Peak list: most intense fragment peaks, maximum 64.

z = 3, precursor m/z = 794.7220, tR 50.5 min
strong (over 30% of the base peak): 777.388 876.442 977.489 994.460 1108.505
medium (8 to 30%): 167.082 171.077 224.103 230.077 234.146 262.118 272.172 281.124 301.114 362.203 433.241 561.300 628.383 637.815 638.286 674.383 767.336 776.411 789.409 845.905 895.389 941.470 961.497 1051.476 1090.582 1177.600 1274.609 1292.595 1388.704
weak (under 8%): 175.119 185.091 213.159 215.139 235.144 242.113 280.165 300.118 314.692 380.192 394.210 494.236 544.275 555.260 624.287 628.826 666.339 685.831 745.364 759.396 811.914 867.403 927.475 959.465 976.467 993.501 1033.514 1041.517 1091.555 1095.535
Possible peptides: {"N[Deamidated]NATVHEQVGGPSLTSDLQAQSK": 0.65, "NN[Deamidated]ATVHEQVGGPSLTSDLQAQSK": 0.35}
Protein's organism: Homo sapiens | Neutral mass: 2381.144 Da
Fragment annotation for the first candidate: 167.082 -> internal PS-H2O, 185.091 -> internal PS, 215.139 -> internal LT, 224.103 -> internal GPS-H2O, 230.077 -> b2, 234.146 -> y2, 242.113 -> internal GPS, 301.114 -> b3, 362.203 -> y3, 433.241 -> y4, 494.236 -> internal VHEQ, 544.275 -> y5-NH3, 561.300 -> y5, 628.826 -> y12-H2O²⁺, 638.286 -> b6, 666.339 -> y13²⁺, 674.383 -> y6, 767.336 -> b7, 789.409 -> y7, 876.442 -> y8, 895.389 -> b8, 941.470 -> y18²⁺, 977.489 -> y9, 994.460 -> b9, 1041.517 -> y20²⁺, 1051.476 -> b10, 1090.582 -> y10, 1108.505 -> b11, 1177.600 -> y11, 1292.595 -> b13, 1388.704 -> y14

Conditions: The specimen is from Homo sapiens. Conditions of this sample: material: lung tissue; clinical group: adjacent non-malignant lung tissue; method: nanoLC-MS/MS, Q Exactive Plus, data-dependent, label-free. The protease used was trypsin. Dissociation method: HCD.